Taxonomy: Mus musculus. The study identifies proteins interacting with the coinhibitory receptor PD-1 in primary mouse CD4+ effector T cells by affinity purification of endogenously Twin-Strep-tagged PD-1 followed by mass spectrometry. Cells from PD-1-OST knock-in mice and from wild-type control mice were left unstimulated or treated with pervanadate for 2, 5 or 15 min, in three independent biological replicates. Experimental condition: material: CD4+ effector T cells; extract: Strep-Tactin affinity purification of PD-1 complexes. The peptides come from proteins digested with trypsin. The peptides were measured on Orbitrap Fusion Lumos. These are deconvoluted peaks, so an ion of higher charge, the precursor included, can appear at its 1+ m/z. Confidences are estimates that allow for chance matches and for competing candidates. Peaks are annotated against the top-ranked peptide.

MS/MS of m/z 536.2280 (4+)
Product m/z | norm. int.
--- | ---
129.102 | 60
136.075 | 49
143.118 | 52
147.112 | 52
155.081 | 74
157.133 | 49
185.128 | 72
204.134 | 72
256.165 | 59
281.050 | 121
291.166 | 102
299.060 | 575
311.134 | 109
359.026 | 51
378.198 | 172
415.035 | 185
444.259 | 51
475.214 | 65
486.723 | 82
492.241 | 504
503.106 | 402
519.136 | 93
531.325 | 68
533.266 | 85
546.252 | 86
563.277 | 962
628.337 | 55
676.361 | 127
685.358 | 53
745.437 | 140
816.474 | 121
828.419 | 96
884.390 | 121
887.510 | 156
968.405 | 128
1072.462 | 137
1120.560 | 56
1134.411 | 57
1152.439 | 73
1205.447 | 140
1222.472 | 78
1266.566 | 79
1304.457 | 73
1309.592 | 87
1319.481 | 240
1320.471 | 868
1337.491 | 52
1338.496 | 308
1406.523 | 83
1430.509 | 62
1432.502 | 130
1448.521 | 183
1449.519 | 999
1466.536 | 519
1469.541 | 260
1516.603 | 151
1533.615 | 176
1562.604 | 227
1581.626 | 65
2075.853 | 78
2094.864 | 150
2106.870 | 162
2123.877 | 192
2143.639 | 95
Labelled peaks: {"y1-H2O": 129.102, "y1": 147.112, "internal-LA-CO": 157.133, "internal-LA": 185.128, "y2": 204.134, "y3": 291.166, "b3-NH3": 311.134, "y4": 378.198, "y5-NH3": 475.214, "y5": 492.241, "y6-NH3": 546.252, "y6": 563.277, "y7": 676.361, "b9-NH3": 1134.411, "b10-NH3": 1205.447, "b10": 1222.472, "b11-H2O": 1319.481, "b11-NH3": 1320.471, "b11": 1337.491, "b12-H2O": 1448.521, "b12-NH3": 1449.519, "b12": 1466.536, "b13-NH3": 1562.604}
Plausible peptides:
1. QAQQERDELADEIANSSGK with an iron(III) ion in place of three protons (+52.911 Da); the site is not settled - 90%
Protein match: Myosin-9 (Myh9, Q8VDD5)
Location: 1698-1716
Precursor neutral mass: 2140.883 Da